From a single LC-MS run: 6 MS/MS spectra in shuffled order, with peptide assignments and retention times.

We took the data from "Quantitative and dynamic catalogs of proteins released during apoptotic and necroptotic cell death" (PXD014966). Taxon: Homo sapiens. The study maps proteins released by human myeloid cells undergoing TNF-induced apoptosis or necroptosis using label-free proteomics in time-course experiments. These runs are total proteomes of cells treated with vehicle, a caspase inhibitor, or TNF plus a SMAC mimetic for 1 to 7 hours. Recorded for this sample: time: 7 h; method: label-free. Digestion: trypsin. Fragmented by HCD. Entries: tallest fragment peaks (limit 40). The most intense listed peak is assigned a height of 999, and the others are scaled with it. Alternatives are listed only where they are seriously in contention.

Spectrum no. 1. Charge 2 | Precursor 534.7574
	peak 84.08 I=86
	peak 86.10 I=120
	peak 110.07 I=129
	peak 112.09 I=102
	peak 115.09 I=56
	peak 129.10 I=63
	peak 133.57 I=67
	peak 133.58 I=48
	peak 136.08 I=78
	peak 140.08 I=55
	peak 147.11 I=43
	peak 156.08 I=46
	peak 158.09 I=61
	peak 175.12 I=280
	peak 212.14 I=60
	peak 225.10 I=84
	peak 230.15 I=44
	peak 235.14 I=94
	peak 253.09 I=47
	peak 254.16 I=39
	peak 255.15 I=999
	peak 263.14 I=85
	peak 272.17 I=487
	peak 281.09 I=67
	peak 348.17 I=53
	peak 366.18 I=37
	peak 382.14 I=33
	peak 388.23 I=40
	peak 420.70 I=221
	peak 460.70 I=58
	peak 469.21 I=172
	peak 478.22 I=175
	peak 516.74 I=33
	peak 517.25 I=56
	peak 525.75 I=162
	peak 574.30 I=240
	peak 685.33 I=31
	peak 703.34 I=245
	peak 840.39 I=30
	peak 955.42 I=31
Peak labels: immonium L/I (86.10), immonium H (110.07), immonium R-NH3 (112.09), y(1)-NH3+ (158.09), y(1)+ (175.12), internal N[Deamidated]H-CO (225.10), internal N[Deamidated]H (253.09), b(3)-H2O+ (348.17), b(3)+ (366.18), internal N[Deamidated]HE (382.14), y(3)+ (388.23), y(7)++ (420.70), y(8)-H2O++ (469.21), y(8)++ (478.22), precursor-H2O++ (525.75), y(5)+ (574.30), y(6)-H2O+ (685.33), y(6)+ (703.34), y(7)+ (840.39), y(8)+ (955.42)
What it could be:
  IN[Deamidated]HEGEVNR | 99%
Elution time: 11.8 minutes

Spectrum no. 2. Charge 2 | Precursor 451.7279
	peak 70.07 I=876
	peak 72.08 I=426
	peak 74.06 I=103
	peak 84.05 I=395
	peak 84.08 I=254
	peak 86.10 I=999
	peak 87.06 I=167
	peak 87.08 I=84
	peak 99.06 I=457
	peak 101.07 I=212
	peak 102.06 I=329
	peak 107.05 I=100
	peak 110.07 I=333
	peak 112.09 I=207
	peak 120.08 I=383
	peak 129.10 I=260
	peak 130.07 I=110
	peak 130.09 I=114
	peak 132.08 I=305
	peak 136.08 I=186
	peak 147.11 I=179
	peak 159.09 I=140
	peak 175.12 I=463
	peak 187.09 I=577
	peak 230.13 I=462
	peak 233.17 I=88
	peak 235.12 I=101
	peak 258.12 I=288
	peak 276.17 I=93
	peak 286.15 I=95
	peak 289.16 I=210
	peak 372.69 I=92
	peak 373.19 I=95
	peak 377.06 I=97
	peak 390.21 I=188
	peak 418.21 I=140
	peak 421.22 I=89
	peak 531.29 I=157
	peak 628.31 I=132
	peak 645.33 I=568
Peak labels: immonium E-H2O (84.05), immonium L/I (86.10), immonium N (87.06), immonium E (102.06), immonium R-NH3 (112.09), immonium W (159.09), y(1)+ (175.12), a(2)+ (230.13), b(2)+ (258.12), y(2)+ (289.16), y(3)+ (418.21), y(4)+ (531.29), y(5)-NH3+ (628.31), y(5)+ (645.33)
What it could be:
  AWNLENR | 99%
Elution time: 38.1 minutes

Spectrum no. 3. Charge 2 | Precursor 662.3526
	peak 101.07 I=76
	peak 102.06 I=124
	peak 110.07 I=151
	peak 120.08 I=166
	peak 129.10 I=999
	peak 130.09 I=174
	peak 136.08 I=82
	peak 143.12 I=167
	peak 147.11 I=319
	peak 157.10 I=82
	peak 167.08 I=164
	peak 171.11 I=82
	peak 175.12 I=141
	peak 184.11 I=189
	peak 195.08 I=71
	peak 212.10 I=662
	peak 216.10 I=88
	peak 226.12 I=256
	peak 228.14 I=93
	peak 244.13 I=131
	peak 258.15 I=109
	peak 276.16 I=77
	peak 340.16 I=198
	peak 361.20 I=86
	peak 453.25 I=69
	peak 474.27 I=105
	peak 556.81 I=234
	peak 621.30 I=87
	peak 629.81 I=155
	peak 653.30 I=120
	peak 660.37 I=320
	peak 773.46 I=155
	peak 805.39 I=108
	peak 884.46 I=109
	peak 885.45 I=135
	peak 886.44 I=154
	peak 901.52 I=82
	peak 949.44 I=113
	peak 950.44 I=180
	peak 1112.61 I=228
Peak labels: immonium Q (101.07), y(1)-H2O+ (129.10), y(1)-NH3+ (130.09), y(1)+ (147.11), a(2)+ (184.11), b(2)-NH3+ (195.08), b(2)+ (212.10), internal PNQ (340.16), internal PNQI (453.25), y(4)+ (474.27), y(10)++ (556.81), y(6)+ (660.37), y(7)+ (773.46), y(8)+ (901.52), y(10)+ (1112.61)
What it could be:
  PNPNQISVNNVK | 99%
Elution time: 37.5 minutes

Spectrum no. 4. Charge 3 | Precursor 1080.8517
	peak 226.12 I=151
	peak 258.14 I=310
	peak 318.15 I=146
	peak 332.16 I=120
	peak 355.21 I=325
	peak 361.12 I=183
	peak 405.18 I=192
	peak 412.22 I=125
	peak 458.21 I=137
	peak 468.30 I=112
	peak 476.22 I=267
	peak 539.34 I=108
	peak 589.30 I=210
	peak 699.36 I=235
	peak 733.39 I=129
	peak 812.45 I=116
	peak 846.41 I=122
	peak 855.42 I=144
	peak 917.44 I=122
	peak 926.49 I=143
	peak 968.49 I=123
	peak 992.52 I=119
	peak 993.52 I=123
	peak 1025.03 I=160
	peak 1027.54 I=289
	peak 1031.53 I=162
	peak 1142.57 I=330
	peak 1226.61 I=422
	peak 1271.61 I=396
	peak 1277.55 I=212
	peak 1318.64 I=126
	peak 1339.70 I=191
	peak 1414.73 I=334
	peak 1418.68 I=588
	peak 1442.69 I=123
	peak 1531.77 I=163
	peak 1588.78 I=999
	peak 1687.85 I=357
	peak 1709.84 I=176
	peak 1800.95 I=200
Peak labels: b(3)+ (258.14), internal AVM[Oxidation] (318.15), internal M[Oxidation]AL (332.16), y(3)+ (355.21), internal EAC[Carbamidomethyl] (361.12), b(4)+ (405.18), b(5)-CH4SO+ (412.22), b(5)-H2O+ (458.21), y(4)+ (468.30), b(5)+ (476.22), y(5)+ (539.34), b(6)+ (589.30), y(6)+ (699.36), y(7)+ (812.45), b(8)+ (846.41), b(9)+ (917.44), y(8)+ (926.49), y(9)+ (1027.54), y(10)+ (1142.57), y(11)+ (1271.61), b(12)+ (1277.55), y(12)+ (1418.68), y(13)+ (1531.77), y(14)+ (1588.78), y(15)+ (1687.85), y(16)+ (1800.95)
What it could be:
  SAVM[Oxidation]ALQEAC[Carbamidomethyl]EAYLVGLFEDTNLC[Carbamidomethyl]AIHAK | 99%
Elution time: 97.7 minutes

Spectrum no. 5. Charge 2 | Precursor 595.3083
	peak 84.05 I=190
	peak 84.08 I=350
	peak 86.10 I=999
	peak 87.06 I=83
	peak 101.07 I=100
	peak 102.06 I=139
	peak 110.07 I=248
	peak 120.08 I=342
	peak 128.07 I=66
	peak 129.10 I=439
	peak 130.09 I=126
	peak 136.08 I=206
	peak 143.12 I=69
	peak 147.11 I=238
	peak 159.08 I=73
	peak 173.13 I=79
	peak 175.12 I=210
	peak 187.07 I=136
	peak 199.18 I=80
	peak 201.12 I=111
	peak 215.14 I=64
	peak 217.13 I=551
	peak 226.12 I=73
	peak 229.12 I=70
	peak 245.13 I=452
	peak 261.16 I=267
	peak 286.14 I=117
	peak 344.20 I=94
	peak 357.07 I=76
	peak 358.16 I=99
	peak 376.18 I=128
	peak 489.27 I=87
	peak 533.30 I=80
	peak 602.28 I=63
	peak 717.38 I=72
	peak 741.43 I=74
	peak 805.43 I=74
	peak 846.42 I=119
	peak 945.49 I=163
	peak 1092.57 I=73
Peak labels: immonium E-H2O (84.05), immonium K-NH3 (84.08), immonium L/I (86.10), immonium N (87.06), immonium E (102.06), immonium F (120.08), y(1)-H2O+ (129.10), y(1)-NH3+ (130.09), y(1)+ (147.11), internal VE-CO (201.12), a(2)+ (217.13), internal VE (229.12), b(2)+ (245.13), y(2)+ (261.16), b(3)+ (344.20), internal VEE (358.16), y(3)+ (376.18), y(4)+ (489.27), b(5)+ (602.28), y(6)+ (717.38), y(7)+ (846.42), y(8)+ (945.49)
What it could be:
  PFVEEVIDNK | 99%
Elution time: 59.7 minutes

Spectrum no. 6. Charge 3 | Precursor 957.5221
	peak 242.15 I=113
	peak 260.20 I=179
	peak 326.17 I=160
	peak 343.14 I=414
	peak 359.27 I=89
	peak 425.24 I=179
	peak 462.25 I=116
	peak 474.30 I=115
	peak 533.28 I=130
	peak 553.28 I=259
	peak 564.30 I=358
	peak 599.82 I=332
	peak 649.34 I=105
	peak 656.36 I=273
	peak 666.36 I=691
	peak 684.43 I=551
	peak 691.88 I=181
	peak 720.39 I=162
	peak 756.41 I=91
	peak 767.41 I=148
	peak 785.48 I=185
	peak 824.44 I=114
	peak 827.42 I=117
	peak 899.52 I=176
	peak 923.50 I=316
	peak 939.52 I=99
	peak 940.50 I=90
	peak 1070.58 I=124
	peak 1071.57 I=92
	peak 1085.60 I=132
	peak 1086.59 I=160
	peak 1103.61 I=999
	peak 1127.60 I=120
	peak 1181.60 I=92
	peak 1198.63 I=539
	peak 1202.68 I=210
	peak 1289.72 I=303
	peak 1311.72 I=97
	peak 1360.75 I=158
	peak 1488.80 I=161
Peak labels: internal GAI (242.15), y(2)+ (260.20), internal PLD (326.17), b(3)+ (343.14), y(3)+ (359.27), internal PLDV (425.24), y(4)+ (474.30), b(5)+ (553.28), b(6)-NH3+ (649.34), b(6)+ (666.36), y(6)+ (684.43), b(7)+ (767.41), y(7)+ (785.48), b(8)+ (824.44), y(8)+ (899.52), b(9)+ (923.50), y(9)-NH3+ (939.52), b(10)+ (1070.58), y(10)-H2O+ (1085.60), y(10)-NH3+ (1086.59), y(10)+ (1103.61), b(11)+ (1127.60), b(12)-NH3+ (1181.60), b(12)+ (1198.63), y(11)+ (1202.68), y(12)+ (1289.72), b(13)+ (1311.72), y(13)+ (1360.75), y(15)+ (1488.80)
What it could be:
  PMNPLITGVFGAIAGAASVFGNTPLDVIK | 99%
Elution time: 99.9 minutes